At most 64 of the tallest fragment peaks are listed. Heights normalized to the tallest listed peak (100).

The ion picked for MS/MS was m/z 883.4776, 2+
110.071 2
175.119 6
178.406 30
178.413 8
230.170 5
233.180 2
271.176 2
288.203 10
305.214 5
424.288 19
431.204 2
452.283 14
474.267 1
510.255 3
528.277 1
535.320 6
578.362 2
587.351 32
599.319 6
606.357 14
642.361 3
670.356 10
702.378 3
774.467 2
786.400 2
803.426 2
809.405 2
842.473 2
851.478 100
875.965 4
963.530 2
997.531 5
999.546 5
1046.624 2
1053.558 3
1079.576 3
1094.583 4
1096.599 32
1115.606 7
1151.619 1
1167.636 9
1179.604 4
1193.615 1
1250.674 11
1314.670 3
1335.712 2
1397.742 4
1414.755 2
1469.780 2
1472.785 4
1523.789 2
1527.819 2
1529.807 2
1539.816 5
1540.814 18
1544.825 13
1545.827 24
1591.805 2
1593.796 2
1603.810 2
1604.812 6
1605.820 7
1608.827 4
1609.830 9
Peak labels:
175.119,y1+
288.203,y2+
474.267,y4+
587.351,y5+
702.378,y6+
803.426,y7+
999.546,y9+
1096.599,y10+
1167.636,y11+
1314.670,y12+
452.283,b1+
599.319,b2+
670.356,b3+
963.530,b6+
1179.604,b8+
271.176,y2-NH3+
786.400,y7-NH3+
1079.576,y10-NH3+
1250.674,y12-CH4SO+
535.320,b2-CH4SO+
606.357,b3-CH4SO+
1115.606,b8-CH4SO+
1414.755,b11-CH4SO+
424.288,a1+
642.361,a3+
851.478,precursor-CH4SO++
510.255,internal-PPVTD
305.214,intact tag
First choice: (tmtpro)-FM(ox)APPVTDLGELR [firm, 99%]
Modified residues: a TMTpro tag on the N-terminus and oxidation on M2; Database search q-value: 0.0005; Taxon: Homo sapiens; Observed mass: 1764.941 Da; Cleavage: one end was not made by the enzyme

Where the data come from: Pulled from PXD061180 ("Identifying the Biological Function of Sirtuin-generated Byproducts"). The sample originates from Homo sapiens. The protease here was trypsin. Fragmentation by HCD; spectra measured on Orbitrap Fusion Lumos.